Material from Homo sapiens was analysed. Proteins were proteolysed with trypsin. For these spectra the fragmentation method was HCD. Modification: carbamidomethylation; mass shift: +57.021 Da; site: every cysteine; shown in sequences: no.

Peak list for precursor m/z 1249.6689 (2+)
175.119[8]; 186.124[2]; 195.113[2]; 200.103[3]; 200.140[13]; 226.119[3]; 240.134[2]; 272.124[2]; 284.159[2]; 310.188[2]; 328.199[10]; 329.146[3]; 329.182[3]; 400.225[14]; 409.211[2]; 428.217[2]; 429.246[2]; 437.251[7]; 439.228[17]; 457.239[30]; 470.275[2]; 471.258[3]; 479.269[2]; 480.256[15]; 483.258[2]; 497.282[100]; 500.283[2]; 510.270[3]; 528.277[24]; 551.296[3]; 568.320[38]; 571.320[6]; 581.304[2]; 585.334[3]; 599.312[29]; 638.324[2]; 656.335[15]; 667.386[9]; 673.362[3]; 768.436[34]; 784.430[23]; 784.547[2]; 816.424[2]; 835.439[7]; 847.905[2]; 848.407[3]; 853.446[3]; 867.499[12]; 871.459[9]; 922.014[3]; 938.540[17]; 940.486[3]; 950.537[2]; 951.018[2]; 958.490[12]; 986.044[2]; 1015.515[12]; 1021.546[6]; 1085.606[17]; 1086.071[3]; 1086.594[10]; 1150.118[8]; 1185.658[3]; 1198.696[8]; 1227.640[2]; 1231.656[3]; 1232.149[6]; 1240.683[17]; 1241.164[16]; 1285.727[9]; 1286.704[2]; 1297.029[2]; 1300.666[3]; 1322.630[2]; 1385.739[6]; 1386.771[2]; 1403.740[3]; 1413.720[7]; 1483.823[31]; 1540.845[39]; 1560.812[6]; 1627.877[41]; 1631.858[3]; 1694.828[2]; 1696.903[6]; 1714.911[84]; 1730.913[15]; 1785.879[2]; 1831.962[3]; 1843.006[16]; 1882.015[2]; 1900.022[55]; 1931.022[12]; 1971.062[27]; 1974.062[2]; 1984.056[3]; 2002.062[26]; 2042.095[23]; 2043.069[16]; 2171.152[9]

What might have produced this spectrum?
GAAKEAAGKSSGPTSLFAVTVAPPGAR (firm)

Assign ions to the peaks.
175.12 [y1+], 400.23 [y4+], 497.28 [y5+], 568.32 [y6+], 667.39 [y7+], 768.44 [y8+], 867.50 [y9+], 938.54 [y10+], 1085.61 [y11+], 1198.70 [y12+], 1285.73 [y13+], 1386.77 [y14+], 1483.82 [y15+], 1540.85 [y16+], 1627.88 [y17+], 1714.91 [y18+], 1843.01 [y19+], 922.01 [y19++], 1900.02 [y20+], 1971.06 [y21+], 986.04 [y21++], 2042.10 [y22+], 1021.55 [y22++], 2171.15 [y23+], 1086.07 [y23++], 1150.12 [y24++], 1185.66 [y25++], 200.10 [b3+], 328.20 [b4+], 457.24 [b5+], 528.28 [b6+], 599.31 [b7+], 656.34 [b8+], 784.43 [b9+], 871.46 [b10+], 958.49 [b11+], 1015.52 [b12+], 1300.67 [b15+], 1413.72 [b16+], 1560.81 [b17+], 1631.86 [b18+], 816.42 [b18++], 1730.91 [b19+], 1831.96 [b20+], 1931.02 [b21+], 2002.06 [b22+], 480.26 [y5-NH3+], 551.30 [y6-NH3+], 1696.90 [y18-H2O+], 1882.02 [y20-H2O+], 310.19 [b4-H2O+], 439.23 [b5-H2O+], 510.27 [b6-H2O+], 581.30 [b7-H2O+], 638.32 [b8-H2O+], 853.45 [b10-H2O+], 940.49 [b11-H2O+], 1984.06 [b22-H2O+], 429.25 [a5+], 500.28 [a6+], 571.32 [a7+], 1385.74 [a16+], 1974.06 [a22+], 1240.68 [parent-H2O++], 1241.16 [parent-NH3++], 186.12 [internal-GK], 195.11 [internal-PP], 200.14 [internal-AK], 226.12 [internal-PGA], 272.12 [internal-EAA], 329.15 [internal-EAAG], 329.18 [internal-AKE]

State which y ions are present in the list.
y1, y4, y5, y6, y7, y8, y9, y10, y11, y12, y13, y14, y15, y16, y17, y18, y19, y20, y21, y22, y23, y24 and y25.

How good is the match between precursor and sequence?
Calc. m/z 1249.6717, error -2.3 ppm.

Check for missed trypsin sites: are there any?
After K4 and K9; 2 in total.